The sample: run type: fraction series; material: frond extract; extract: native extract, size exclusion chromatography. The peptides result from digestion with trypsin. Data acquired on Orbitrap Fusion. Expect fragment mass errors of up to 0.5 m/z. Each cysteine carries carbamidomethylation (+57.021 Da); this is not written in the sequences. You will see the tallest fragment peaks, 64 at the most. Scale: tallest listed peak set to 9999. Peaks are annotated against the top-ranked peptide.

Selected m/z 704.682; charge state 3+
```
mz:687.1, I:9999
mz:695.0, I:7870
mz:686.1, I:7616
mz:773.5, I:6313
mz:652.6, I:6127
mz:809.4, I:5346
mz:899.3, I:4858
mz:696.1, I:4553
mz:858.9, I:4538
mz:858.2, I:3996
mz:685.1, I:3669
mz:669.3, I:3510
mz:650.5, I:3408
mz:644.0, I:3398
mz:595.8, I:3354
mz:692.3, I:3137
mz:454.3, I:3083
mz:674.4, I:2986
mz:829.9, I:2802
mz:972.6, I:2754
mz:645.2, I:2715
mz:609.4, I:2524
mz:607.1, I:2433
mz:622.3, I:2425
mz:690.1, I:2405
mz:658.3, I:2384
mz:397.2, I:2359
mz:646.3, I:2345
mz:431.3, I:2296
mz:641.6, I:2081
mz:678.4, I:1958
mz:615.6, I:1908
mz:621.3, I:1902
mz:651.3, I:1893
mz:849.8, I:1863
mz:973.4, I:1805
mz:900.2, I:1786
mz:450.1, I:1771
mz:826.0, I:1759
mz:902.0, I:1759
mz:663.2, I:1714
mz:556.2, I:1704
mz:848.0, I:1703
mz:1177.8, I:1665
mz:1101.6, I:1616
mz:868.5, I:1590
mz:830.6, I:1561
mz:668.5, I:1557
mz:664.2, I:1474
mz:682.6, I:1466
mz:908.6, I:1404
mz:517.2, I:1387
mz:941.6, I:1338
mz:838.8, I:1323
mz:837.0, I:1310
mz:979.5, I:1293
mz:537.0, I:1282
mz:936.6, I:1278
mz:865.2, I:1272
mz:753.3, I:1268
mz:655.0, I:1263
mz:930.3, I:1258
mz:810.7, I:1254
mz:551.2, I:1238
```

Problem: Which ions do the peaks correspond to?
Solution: 397.2 y3 | 454.3 y4 | 809.4 y7 | 972.6 y8 | 899.3 b8 | 652.6 b11^2 | 773.5 b13^2 | 829.9 b14^2 | 858.9 b15^2 | 902.0 b16^2 | 678.4 y6-18 | 900.2 b8+i | 973.4 y8+i

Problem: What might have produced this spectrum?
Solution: HSDVM(ox)EAIIQYLELGSYK, probability 99%